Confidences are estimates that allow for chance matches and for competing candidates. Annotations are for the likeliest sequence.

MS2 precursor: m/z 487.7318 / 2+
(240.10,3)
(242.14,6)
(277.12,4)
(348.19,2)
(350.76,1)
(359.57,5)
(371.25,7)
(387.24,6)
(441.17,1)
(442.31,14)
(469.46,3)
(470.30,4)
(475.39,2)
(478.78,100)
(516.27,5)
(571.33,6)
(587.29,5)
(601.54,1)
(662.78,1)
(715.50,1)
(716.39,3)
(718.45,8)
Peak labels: 240.10 -> b2-NH3, 242.14 -> y2, 371.25 -> y3, 387.24 -> b3-NH3, 442.31 -> y4, 478.78 -> parent-H2O^2, 516.27 -> b4-NH3, 571.33 -> y5, 587.29 -> b5-NH3, 716.39 -> b6-NH3, 718.45 -> y6
Candidate sequences:
#1 QQFEAEGR(+10.01), secure
PTMs: a heavy SILAC label on R8
Precursor error: -0.2 ppm
Bond coverage: 5 of 7
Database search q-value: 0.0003
Protein match: Glutamate--tRNA ligase (gltX, A6QEI0)
Precursor neutral mass: 973.449 Da
Residues whose order the peaks leave open: G7-R8

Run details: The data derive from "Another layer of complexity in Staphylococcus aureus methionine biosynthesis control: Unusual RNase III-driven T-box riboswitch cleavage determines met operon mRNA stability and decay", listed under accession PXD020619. Sample: Staphylococcus aureus subsp. aureus str. Newman. Experimental condition: strain: Newman; material: cells; medium: chemically defined medium without methionine; treatment: methionine addition after methionine deprivation; dose: 10 mM methionine. The digestion used trypsin. Fragment masses are of low resolution, good to about 0.5 m/z.